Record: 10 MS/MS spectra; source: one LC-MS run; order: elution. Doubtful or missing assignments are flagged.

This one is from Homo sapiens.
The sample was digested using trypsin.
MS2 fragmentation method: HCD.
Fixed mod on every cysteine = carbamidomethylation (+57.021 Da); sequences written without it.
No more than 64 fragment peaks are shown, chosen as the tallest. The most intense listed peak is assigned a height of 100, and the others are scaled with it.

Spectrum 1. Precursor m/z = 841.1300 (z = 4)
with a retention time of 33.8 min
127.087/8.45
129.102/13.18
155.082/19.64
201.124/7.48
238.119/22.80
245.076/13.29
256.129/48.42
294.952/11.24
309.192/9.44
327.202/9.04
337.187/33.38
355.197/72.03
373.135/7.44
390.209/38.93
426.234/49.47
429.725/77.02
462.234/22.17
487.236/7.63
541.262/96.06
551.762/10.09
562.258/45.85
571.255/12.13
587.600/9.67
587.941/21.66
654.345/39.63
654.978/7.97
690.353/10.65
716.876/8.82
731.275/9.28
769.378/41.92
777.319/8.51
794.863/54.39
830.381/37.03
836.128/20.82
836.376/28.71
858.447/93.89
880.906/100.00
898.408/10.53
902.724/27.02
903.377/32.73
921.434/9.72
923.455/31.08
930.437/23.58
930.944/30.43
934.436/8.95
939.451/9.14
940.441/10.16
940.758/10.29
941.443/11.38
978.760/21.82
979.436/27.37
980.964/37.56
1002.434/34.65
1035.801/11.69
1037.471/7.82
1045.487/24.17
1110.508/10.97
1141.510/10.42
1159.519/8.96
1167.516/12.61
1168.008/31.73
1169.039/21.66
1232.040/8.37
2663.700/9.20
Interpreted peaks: internal-TV 201.124; internal-DE 245.076; internal-DEQ 373.135; y3 390.209; y8^2+ 429.725; y9^2+ 487.236; y10^2+ 551.762; y5 562.258; y17^3+ 587.600; y6 690.353; y15^2+ 794.863; y16^2+ 830.381; y8 858.447; y17^2+ 880.906; y25^3+ 902.724; y18-H2O^2+ 921.434; y18^2+ 930.437; y18^2+ M+1 930.944; y27^3+ 978.760; y19^2+ 980.964; y28^3+ 1002.434; y20^2+ 1045.487; y22^2+ 1167.516; y22^2+ M+1 1168.008
Proposed peptides:
- [Acetyl]-GGTVADLDEQDEETVTAGGKEDEDPAKGDQSR - 75%
- [Acetyl]-GGVTADLDEQDEETVTAGGKEDEDPAKGDQSR - 20%
The order of two neighbouring residues is in doubt.

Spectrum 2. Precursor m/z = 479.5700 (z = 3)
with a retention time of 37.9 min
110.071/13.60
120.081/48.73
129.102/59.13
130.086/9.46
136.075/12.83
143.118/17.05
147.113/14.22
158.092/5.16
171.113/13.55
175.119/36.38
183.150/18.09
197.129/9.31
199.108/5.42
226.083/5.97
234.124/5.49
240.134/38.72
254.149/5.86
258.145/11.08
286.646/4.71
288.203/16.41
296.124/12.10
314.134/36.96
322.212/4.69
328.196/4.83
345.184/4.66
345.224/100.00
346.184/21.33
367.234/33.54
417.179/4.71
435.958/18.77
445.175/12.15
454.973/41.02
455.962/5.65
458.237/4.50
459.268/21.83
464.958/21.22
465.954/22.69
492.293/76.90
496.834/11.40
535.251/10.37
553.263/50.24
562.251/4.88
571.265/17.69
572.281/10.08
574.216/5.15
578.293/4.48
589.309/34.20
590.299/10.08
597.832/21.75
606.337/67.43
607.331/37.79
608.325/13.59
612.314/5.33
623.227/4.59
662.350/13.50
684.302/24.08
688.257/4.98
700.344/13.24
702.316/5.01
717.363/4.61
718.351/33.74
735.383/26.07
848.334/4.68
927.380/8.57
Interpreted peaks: imm F 120.081; internal-GL-CO 143.118; y1-NH3 158.092; internal-GL 171.113; y1 175.119; internal-PT 199.108; b2-H2O 240.134; b2 258.145; y2 288.203; internal-PTD-H2O 296.124; internal-PTD 314.134; y3-NH3 328.196; y3 345.224; internal-PTDM 445.175; y4 492.293; b5-H2O 553.263; internal-PTDMQ[Deamidated] 574.216; y5-NH3 589.309; y5 606.337; b6-H2O 684.302; internal-PTDMQ[Deamidated]N 688.257; b6 702.316; y6-NH3 718.351; y6 735.383; b8-H2O 927.380
Proposed peptides:
- EKPTDMQ[Deamidated]NFGLR - 50%
- EKPTDMQN[Deamidated]FGLR - 30%
- EKPTDMQNFGLR isolated at M+1 - 5%

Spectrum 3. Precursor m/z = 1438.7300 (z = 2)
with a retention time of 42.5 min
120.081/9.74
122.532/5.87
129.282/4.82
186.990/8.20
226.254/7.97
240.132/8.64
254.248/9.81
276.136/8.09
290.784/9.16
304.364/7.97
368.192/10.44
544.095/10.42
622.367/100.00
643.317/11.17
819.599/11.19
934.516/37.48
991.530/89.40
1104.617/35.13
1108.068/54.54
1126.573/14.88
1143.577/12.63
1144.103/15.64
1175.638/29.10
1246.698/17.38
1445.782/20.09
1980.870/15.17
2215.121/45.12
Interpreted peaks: imm F 120.081; b3 276.136; y6 622.367; b7-H2O 643.317; y10 934.516; y11 991.530; y12 1104.617; y28^2+ 1108.068; y29^2+ 1143.577; y13 1175.638; y14 1246.698; y17 1445.782; y28 2215.121
Proposed peptides:
- AGFQSVAPSGGAGASGGAGAAAALGPGGTPGPPVR isolated at M+1 - 90%

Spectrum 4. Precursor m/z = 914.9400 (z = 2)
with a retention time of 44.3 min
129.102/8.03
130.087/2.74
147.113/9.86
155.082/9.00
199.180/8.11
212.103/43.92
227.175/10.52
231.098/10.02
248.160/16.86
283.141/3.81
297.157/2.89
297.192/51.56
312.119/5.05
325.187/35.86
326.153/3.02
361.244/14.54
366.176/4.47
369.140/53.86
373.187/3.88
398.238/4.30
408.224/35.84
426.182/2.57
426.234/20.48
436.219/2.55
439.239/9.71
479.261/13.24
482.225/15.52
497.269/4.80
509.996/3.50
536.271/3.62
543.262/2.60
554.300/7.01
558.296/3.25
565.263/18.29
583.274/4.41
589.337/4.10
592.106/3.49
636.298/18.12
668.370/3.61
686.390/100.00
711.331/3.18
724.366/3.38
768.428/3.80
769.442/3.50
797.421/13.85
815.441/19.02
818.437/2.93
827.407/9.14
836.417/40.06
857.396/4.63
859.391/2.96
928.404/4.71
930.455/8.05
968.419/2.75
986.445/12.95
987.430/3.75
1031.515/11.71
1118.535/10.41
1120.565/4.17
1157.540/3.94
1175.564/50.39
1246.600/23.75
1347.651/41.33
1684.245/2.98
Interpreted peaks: y1-H2O 129.102; y1-NH3 130.087; y1 147.113; internal-PG 155.082; internal-PGG 212.103; y2 248.160; b3 312.119; internal-PGGI 325.187; internal-PPM 326.153; y3 361.244; b4 369.140; internal-PGGIT 426.234; internal-PPML 439.239; b5 482.225; internal-PGGITA 497.269; b6-H2O 565.263; b6 583.274; y5 589.337; b7-H2O 636.298; y6 686.390; b8 711.331; y7-H2O 797.421; y7 815.441; y17-H2O^2+ 827.407; y17^2+ 836.417; y8 930.455; y9 1031.515; y10 1118.535; y11 1175.564; y12 1246.600; y13 1347.651
Proposed peptides:
- [Acetyl]-DPGGITAGSTDEPPMLTK - 99%

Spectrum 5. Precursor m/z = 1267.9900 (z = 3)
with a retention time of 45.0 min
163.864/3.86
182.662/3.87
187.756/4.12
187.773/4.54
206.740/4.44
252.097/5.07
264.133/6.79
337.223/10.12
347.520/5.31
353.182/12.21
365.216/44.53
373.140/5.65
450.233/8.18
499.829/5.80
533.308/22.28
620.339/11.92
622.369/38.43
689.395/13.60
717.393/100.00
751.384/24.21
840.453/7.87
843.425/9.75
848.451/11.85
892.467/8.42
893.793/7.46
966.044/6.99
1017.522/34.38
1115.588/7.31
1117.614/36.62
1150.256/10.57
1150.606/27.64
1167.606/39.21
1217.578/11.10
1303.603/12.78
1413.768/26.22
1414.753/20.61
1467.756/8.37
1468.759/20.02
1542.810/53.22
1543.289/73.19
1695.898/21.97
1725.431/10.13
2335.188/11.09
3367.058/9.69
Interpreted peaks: b3-H2O 264.133; b4 353.182; internal-PPAV 365.216; b5 450.233; internal-PAPPAV 533.308; y5 622.369; a8 689.395; b8 717.393; y16^2+ 848.451; y10 1117.614; y22^2+ 1167.606; y13 1413.768; b16 1467.756; b16 M+1 1468.759; y30^2+ 1542.810; y16 1695.898
Proposed peptides:
- PSPAPPAVPPAASPVMPPQTQSPGQPAQPAPMVPLHQK isolated at M+1 - 55%

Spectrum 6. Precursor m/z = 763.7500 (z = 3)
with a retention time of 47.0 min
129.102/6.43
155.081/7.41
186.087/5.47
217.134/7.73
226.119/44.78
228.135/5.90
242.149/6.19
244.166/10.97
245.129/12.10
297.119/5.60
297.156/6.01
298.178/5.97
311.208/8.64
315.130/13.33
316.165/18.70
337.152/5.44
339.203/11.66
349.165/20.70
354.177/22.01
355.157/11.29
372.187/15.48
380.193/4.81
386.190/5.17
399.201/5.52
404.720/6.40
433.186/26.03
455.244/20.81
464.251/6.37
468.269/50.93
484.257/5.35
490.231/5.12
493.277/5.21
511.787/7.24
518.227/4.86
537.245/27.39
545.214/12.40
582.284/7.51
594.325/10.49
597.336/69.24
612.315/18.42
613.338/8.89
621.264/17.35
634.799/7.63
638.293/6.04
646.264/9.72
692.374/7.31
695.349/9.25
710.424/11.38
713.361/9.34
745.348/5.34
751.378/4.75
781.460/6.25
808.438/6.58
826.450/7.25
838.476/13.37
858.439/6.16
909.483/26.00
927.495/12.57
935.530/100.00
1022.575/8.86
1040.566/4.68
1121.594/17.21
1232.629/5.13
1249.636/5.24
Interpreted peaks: y1-H2O 129.102; internal-PG 155.081; internal-QG 186.087; a2 217.134; internal-PQ 226.119; internal-IQ 242.149; y2 244.166; b2 245.129; internal-QGE-H2O 297.119; internal-APAG 297.156; internal-QGE 315.130; b3 316.165; internal-LPQ 339.203; internal-PQQ 354.177; y9^2+ 468.269; b5 484.257; y5 597.336; b7 612.315; b8-H2O 695.349; y6 710.424; b8 713.361; y7 781.460; b9-H2O 808.438; b9 826.450; y8 838.476; b10-H2O 909.483; b10 927.495; y9 935.530; b11-H2O 1022.575; b11 1040.566; y11 1121.594; y12-NH3 1232.629
Proposed peptides:
- PFAPAGATLTIQGEPGALPQQPK - 99%

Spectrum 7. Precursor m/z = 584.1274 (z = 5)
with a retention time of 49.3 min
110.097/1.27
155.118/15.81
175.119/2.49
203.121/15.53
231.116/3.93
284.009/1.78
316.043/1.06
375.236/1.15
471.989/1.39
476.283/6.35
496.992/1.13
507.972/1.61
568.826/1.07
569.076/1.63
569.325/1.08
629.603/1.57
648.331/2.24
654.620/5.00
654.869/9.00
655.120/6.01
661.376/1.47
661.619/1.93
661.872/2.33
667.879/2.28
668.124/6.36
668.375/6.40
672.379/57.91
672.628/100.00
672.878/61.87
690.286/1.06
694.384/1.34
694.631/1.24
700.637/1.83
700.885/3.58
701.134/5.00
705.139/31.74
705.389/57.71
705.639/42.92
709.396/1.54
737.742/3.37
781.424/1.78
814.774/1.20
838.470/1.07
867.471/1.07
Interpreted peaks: y1 175.119; a2 203.121; b2 231.116; y3 375.236; y4 476.283; y6 648.331; y12-NH3^2+ 700.885; y12^2+ 709.396
Proposed peptides:
- VMATIEKVRRWEKRWVTVGDTSLR - 90%

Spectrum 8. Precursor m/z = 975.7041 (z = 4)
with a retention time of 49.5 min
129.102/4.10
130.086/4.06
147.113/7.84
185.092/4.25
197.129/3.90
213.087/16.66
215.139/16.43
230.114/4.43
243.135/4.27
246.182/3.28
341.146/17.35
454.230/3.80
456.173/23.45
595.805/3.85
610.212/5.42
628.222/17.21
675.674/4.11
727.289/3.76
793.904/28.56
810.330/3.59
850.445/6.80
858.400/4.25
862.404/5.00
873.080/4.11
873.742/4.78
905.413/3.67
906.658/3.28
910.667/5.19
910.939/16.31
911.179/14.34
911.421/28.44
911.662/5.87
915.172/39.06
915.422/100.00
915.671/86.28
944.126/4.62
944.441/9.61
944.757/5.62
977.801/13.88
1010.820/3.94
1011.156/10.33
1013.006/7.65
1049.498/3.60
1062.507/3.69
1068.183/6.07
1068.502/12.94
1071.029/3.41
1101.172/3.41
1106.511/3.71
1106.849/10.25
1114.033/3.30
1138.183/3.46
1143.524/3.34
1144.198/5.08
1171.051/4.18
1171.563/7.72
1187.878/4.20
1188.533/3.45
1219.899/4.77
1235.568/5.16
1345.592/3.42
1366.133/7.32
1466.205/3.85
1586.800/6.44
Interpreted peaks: y1-H2O 129.102; y1-NH3 130.086; y1 147.113; a2 215.139; b2 243.135; y2 246.182; internal-PDQ 341.146; internal-LPDQ 454.230; internal-PDQD 456.173; y10^2+ 595.805; internal-PDQDGD 628.222; y18^3+ 675.674; y14^2+ 793.904; y15^2+ 850.445; y23^3+ 873.080; y33^4+ 915.172; y33^4+ M+1 915.422; y33^4+ M+2 915.671; y25^3+ 944.126; y26^3+ 977.801; y27^3+ 1010.820; y27^3+ M+1 1011.156; y18^2+ 1013.006; y30^3+ 1106.511; y30^3+ M+1 1106.849; y20^2+ 1114.033; y21^2+ 1171.051; y21^2+ M+1 1171.563; y33^3+ 1219.899; y22^2+ 1235.568; y24^2+ 1366.133; y26^2+ 1466.205; y14 1586.800
Proposed peptides:
- ELPDQDGDVTVNFENSN[Deamidated]GHMIPIGEESTREENVVK - 95%

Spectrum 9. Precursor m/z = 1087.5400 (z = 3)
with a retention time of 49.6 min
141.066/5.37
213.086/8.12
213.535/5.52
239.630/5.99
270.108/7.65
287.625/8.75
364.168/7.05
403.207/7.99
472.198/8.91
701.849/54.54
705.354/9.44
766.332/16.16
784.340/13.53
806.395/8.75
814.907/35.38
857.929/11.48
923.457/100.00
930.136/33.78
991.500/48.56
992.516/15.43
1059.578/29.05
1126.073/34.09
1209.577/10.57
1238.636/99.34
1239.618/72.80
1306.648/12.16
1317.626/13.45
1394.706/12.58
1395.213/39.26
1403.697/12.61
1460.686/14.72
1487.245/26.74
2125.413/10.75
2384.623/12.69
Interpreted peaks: b2-H2O 141.066; b3-H2O 270.108; b5 472.198; y13^2+ 701.849; b9-H2O 766.332; b9 784.340; y17^2+ 857.929; y8 923.457; y30^3+ 991.500; y22^2+ 1126.073; y24^2+ 1238.636; y28^2+ 1394.706; y28^2+ M+1 1395.213
Proposed peptides:
- GTEPSPGGTPQPSRPVSPAGPPEGVPEEAQPPR isolated at M+1 - 60%

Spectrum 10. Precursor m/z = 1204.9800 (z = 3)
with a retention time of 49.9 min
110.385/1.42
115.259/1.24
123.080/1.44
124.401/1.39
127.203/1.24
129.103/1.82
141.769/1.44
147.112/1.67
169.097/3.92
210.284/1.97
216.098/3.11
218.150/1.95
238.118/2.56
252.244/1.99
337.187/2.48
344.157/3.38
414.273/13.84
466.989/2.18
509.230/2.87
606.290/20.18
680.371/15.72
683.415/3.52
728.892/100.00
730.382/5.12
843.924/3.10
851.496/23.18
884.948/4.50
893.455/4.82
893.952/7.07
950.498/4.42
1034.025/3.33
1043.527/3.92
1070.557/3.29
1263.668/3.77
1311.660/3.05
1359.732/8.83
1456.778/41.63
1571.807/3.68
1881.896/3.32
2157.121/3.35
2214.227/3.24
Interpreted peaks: y1-H2O 129.103; y1 147.112; internal-PA 169.097; b2 216.098; y2 218.150; internal-PAPA 337.187; b3 344.157; y4 414.273; internal-PPPAQD 606.290; y14^2+ 680.371; y7 683.415; y15^2+ 728.892; b17^2+ 843.924; y9 851.496; b18-NH3^2+ 884.948; b18^2+ 893.455; b18^2+ M+1 893.952; y14 1359.732; y15 1456.778
Proposed peptides:
- SQQPLSAEGPHLSVPASVIVSAPPPAQDPAPATPVAK isolated at M+1 - 90%